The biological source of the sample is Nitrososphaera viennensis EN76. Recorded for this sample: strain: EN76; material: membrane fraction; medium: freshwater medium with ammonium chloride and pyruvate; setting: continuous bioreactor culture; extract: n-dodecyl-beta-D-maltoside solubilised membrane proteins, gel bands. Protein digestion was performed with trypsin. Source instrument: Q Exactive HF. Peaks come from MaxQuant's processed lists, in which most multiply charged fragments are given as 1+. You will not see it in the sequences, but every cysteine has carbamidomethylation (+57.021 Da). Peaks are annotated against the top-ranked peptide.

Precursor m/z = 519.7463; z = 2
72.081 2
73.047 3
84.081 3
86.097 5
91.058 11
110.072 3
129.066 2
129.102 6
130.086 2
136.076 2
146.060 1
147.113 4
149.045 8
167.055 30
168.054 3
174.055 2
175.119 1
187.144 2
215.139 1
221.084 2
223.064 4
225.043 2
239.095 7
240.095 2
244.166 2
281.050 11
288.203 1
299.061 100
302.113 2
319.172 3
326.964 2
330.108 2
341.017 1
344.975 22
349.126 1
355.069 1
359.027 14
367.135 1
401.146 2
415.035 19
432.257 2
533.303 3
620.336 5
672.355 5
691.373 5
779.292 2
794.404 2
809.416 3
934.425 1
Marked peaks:
147.113: y_1
672.355: y_6
809.416: y_7
367.135: b_3
779.292: b_7
129.102: y_1-H2O
130.086: y_1-NH3
349.126: b_3-H2O
84.081: immonium K-NH3
86.097: immonium L/I
110.072: immonium H
Matches:
1. NDHPDEALK	medium
Neutral mass: 1037.478 Da